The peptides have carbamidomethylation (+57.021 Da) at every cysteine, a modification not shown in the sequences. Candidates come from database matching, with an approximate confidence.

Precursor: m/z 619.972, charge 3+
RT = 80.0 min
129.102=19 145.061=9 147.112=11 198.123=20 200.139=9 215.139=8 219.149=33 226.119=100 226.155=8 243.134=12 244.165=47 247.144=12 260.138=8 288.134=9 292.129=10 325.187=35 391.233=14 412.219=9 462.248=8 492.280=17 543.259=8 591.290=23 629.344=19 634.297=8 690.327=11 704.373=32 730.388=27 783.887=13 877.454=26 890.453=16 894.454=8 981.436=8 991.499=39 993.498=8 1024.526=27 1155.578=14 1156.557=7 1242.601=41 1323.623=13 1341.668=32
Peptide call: SGFPQVSMFFTHTFPK
Estimated confidence: 99%
Modified residues: none
Chemical formula: C89H124N20O22S
Monoisotopic mass: 1856.8920 Da
Share of listed intensity explained: 67%
Backbone bonds with an ion: 13 of 15
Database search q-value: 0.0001
Protein: Histidine-rich glycoprotein (HRG, P04196)
Location: 510-525
Organism: Homo sapiens
Precursor neutral mass: 1856.894 Da
Residues whose order the peaks leave open: S1-G2, P4-Q5
Marked peaks: 226.119 -> int. PQ, 244.165 -> y2, 1242.601 -> y10, 325.187 -> int. PQV, 1341.668 -> y11, 730.388 -> y6, 1024.526 -> y8, 877.454 -> y7, 198.123 -> int. PQ-CO, 129.102 -> y1-H2O, 629.344 -> y5, 492.280 -> y4, 391.233 -> y3, 1155.578 -> y9, 783.887 -> y13++, 147.112 -> y1, 690.327 -> int. PQVSMF, 292.129 -> b3, 145.061 -> b2, 412.219 -> int. PQVS, 981.436 -> b9, 543.259 -> int. PQVSM, 226.155 -> y2-H2O
Probably co-isolated: FVTWIEGVMR, 2+, precursor 619.32. Ions: 247.144 -> b2, 462.248 -> y4, 591.290 -> y5, 704.373 -> y6, 890.453 -> y7, 991.499 -> y8

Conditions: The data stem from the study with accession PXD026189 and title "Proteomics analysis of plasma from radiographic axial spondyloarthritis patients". The sample was prepared from Homo sapiens. Experimental condition: material: depleted plasma; time: baseline; treatment: none (pre-treatment); clinical group: axial spondyloarthritis, non-responder. Proteins were digested with trypsin. Instrument | Q Exactive HF.